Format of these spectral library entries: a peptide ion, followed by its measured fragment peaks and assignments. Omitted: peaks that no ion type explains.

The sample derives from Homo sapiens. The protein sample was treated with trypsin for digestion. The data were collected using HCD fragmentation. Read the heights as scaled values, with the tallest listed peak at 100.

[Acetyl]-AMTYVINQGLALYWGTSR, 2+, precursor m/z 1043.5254
(1577.841 24) = y_14, (1478.746 80) = y_13, (1365.682 93) = y_12, (1251.639 21) = y_11, (1123.600 82) = y_10, (1020.497 23) = b_9, (953.479 89) = y_8, (882.451 46) = y_7, (769.362 80) = y_6, (608.278 60) = b_5,
(606.303 100) = y_5, (509.207 45) = b_4, (491.194 57) = b_4-H2O, (420.219 80) = y_4, (346.141 14) = b_3, (328.132 74) = b_3-H2O
Confidence: 99%

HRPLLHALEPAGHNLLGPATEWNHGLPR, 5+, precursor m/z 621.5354
(879.460 16) = y_7, (724.375 48) = y_13²⁺, (715.389 18) = b_13²⁺, (693.380 26) = y_6, (680.019 41) = y_19³⁺ 13C, (679.686 30) = y_19³⁺, (667.833 84) = y_12²⁺, (659.325 13) = y_12-NH3²⁺, (646.865 28) = b_12²⁺, (639.321 41) = y_11²⁺,
(618.131 22) = precursor-NH3⁵⁺, (617.388 33) = b_5, (579.338 22) = y_5, (552.974 45) = b_15³⁺, (534.309 56) = b_9²⁺, (515.280 100) = b_14³⁺, (477.269 28) = b_13³⁺, (469.789 17) = b_8²⁺, (442.276 34) = y_4, (413.245 53) = b_7²⁺,
(377.727 49) = b_6²⁺, (272.172 20) = y_2, (268.165 14) = int(LGP), (159.092 28) = immonium W, (110.072 42) = immonium H
Confidence: 99%

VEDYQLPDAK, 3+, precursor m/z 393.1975
(507.210 27) = b_4, (479.215 26) = a_4, (430.231 100) = y_4, (407.157 19) = int(DYQ), (344.146 55) = b_3, (333.178 30) = y_3, (284.125 27) = int(PDA), (229.119 33) = b_2, (218.151 99) = y_2, (215.618 33) = y_4²⁺,
(201.125 47) = a_2, (200.140 10) = y_2-H2O, (147.113 55) = y_1, (136.076 50) = immonium Y, (130.087 26) = y_1-NH3, (129.103 79) = y_1-H2O
Confidence: 99%

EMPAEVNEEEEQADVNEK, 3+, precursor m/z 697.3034
(1061.475 24) = y_9, (932.426 43) = y_8, (915.405 17) = y_16²⁺, (914.430 15) = y_8-H2O, (803.392 55) = y_7, (786.366 15) = y_7-NH3, (675.332 100) = y_6, (657.294 32) = b_6, (640.292 46) = int(PAEVNE), (604.298 75) = y_5,
(558.220 16) = b_5, (489.264 37) = y_4, (397.209 38) = int(PAEV), (390.201 53) = y_3, (298.140 88) = int(PAE), (276.157 17) = y_2, (261.091 18) = b_2, (259.092 37) = int(EE), (258.146 27) = y_2-H2O, (244.093 27) = int(NE),
(243.082 15) = b_2-H2O, (241.082 42) = int(EE-H2O), (233.096 75) = a_2, (187.072 27) = int(AD), (169.097 29) = int(PA), (147.113 41) = y_1, (130.087 39) = y_1-NH3, (129.103 46) = y_1-H2O, (102.056 98) = a_1
Confidence: 99%